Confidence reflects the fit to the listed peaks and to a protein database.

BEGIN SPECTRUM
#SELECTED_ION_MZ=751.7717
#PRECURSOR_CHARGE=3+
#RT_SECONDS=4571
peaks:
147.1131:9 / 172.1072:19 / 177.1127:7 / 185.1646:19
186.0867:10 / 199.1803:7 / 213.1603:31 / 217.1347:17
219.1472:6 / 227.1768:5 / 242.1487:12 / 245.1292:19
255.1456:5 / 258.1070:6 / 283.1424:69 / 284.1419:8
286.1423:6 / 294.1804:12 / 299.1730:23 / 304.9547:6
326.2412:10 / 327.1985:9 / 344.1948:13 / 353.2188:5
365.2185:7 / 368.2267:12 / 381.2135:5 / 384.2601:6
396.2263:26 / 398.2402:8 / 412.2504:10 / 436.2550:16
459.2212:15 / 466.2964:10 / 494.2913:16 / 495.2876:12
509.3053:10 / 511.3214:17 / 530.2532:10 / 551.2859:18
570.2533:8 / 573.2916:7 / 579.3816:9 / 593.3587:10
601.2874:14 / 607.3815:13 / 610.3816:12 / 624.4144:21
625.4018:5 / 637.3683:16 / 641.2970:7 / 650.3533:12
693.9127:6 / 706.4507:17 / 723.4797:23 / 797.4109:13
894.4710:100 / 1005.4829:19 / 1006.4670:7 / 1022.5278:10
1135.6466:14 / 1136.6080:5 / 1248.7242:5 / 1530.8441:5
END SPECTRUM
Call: VLLANLVPGQILQPFVDAAFK [high, 99%]
Mods: none; Molecular formula: C108H173N25O27; Monoisotopic mass: 2252.2933 Da; Precursor mass error: -0.0 ppm; Cleavages seen: 14 of 20; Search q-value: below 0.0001; Source protein: MCE-family protein MCE1C (mce1C, A0A654ZVJ4); Protein positions: 306-326; Taxon: Mycobacterium tuberculosis; Neutral mass: 2252.293 Da
Fragment annotation:
147.1131	y(1)
294.1804	y(2)
365.2185	y(3)
436.2550	y(4)
551.2859	y(5)
650.3533	y(6)
797.4109	y(7)
894.4710	y(8)
1022.5278	y(9)
1530.8441	y(14)
213.1603	b(2)
326.2412	b(3)
511.3214	b(5)
624.4144	b(6)
723.4797	b(7)
494.2913	b(5)-NH3
607.3815	b(6)-NH3
706.4507	b(7)-NH3
185.1646	a(2)
186.0867	internal-AN
199.1803	internal-LL-CO
217.1347	internal-PF-CO
227.1768	internal-LL
242.1487	internal-QI
245.1292	internal-PF
258.1070	internal-DAA
283.1424	internal-PGQ
286.1423	internal-VDA
299.1730	internal-LAN
344.1948	internal-PFV
396.2263	internal-PGQI
398.2402	internal-ANLV
459.2212	internal-PFVD
509.3053	internal-PGQIL
637.3683	internal-PGQILQ

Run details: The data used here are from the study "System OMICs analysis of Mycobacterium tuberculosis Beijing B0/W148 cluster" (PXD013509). Derived from Mycobacterium tuberculosis. Sample details: material: cells; medium: Middlebrook 7H9 with OADC; extract: whole-cell lysate, in-gel trypsin digest. Proteolysis was carried out with trypsin. The instrument in this experiment was Q Exactive.